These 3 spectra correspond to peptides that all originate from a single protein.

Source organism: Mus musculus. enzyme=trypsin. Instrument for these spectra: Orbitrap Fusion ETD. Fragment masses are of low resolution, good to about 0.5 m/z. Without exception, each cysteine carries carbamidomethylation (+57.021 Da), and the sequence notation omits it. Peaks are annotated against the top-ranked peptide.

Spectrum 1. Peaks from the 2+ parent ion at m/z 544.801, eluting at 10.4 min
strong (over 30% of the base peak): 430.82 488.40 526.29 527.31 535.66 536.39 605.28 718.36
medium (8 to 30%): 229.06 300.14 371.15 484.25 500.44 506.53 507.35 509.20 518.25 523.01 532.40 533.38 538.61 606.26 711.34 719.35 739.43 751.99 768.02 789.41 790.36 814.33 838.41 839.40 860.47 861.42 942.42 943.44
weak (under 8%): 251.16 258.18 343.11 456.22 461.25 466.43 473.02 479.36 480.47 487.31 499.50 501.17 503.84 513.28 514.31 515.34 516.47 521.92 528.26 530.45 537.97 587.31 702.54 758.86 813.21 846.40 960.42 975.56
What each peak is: 518.25 = y4 | 605.28 = y5 | 718.36 = y6 | 789.41 = y7 | 860.47 = y8 | 430.82 = y8++ | 975.56 = y9 | 488.40 = y9++ | 229.06 = b2 | 300.14 = b3 | 371.15 = b4 | 484.25 = b5 | 942.42 = b9 | 258.18 = y2-H2O | 501.17 = y4-NH3 | 587.31 = y5-H2O | 343.11 = a4 | 456.22 = a5 | 535.66 = p-H2O++ | 606.26 = y5 isotope | 719.35 = y6 isotope | 790.36 = y7 isotope | 861.42 = y8 isotope | 943.44 = b9 isotope
First choice: IDAAISNKEK
P(correct): 99%

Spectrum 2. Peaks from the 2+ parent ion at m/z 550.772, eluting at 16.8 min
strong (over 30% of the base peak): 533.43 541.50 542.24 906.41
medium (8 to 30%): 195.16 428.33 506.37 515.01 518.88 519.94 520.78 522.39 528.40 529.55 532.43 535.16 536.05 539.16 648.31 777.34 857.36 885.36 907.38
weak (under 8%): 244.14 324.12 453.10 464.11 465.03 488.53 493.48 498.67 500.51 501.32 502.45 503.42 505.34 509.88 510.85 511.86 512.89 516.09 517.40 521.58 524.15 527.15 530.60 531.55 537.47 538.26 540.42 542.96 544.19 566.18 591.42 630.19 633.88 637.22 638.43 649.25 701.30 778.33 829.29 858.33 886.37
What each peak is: 244.14 = y2 | 464.11 = y4 | 535.16 = y5 | 648.31 = y6 | 777.34 = y7 | 906.41 = y8 | 522.39 = y9++ | 195.16 = b2 | 324.12 = b3 | 453.10 = b4 | 566.18 = b5 | 637.22 = b6 | 857.36 = b8 | 829.29 = a8 | 541.50 = p-H2O++ | 649.25 = y6 isotope | 778.33 = y7 isotope | 858.33 = b8 isotope | 907.38 = y8 isotope
First choice: GHEELAGYPK
P(correct): 99%

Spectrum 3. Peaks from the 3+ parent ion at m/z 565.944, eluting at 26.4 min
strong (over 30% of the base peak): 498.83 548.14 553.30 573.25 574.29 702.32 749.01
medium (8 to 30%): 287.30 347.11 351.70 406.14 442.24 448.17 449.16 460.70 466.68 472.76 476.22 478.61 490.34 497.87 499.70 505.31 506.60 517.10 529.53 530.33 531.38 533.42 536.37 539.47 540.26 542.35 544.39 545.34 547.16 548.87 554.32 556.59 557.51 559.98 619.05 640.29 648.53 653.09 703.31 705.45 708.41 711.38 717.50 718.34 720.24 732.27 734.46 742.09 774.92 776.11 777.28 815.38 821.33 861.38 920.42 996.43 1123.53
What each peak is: 476.22 = y4 | 573.25 = y5 | 287.30 = y5++ | 702.32 = y6 | 920.42 = y8 | 460.70 = y8++ | 653.09 = y11++ | 717.50 = y12++ | 774.92 = y13++ | 497.87 = b8++ | 1123.53 = b9 | 553.30 = b9-H2O++ | 559.98 = p-H2O+++ | 574.29 = y5 isotope | 703.31 = y6 isotope
First choice: FDEKKQSMEPGFPR
P(correct): 99%

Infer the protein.
Stromelysin-1 (Mmp3, P28862).

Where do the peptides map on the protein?
GHEELAGYPK (365-374), IDAAISNKEK (388-397), FDEKKQSMEPGFPR (411-424).

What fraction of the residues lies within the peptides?
34 of its 477 residues (7%).